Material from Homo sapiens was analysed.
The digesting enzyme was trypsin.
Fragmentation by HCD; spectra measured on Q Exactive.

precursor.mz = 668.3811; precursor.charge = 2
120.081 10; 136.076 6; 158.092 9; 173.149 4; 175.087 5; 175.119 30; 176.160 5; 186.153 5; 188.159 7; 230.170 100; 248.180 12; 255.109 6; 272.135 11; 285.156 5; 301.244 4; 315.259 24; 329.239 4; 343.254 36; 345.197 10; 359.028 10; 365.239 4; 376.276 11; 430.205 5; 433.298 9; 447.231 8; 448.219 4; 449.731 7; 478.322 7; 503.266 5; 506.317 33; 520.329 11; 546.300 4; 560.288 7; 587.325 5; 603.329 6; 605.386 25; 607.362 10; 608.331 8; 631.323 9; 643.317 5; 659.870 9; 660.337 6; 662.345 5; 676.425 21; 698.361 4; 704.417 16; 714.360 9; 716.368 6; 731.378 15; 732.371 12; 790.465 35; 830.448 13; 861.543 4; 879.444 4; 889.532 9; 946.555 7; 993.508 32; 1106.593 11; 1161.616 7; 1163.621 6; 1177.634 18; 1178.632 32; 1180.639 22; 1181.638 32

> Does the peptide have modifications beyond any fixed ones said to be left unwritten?
Yes. Present: a TMT 6/10/11-plex tag on the N-terminus.

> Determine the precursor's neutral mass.
The value is 1334.748 Da, the product of (m/z − 1.00728) and 2.

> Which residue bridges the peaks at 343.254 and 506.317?
Observed 163.063, residue mass 163.063, matched to tyrosine (Y).

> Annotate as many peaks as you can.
{"intact tag": 230.170, "b1": 343.254, "b5": 790.465, "b2": 506.317, "y9": 993.508, "y1": 175.119, "b3": 605.386, "a1": 315.259, "b4": 676.425, "y7": 731.378, "y8": 830.448, "y2-NH3": 272.135, "b6": 889.532, "p-NH3 2+": 659.870, "y1-NH3": 158.092, "y4": 447.231, "b7": 946.555, "a2": 478.322, "imm Y": 136.076, "y6": 660.337, "internal-VAN": 285.156, "y6-NH3": 643.317, "y4-NH3": 430.205, "a6": 861.543, "y5": 546.300, "internal-YVAN": 448.219}

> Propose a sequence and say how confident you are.
[+229.1629]-LYVANVGTNR
Confidence: 0.99
Not ruled out: none in contention

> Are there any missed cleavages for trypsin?
Zero missed sites.

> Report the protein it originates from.
TGF-beta-activated kinase 1 and MAP3K7-binding protein 1 (TAB1, Q15750), residues 178 to 187.

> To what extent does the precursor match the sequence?
The m/z should be 668.3827 in theory, so the error is -2.5 ppm.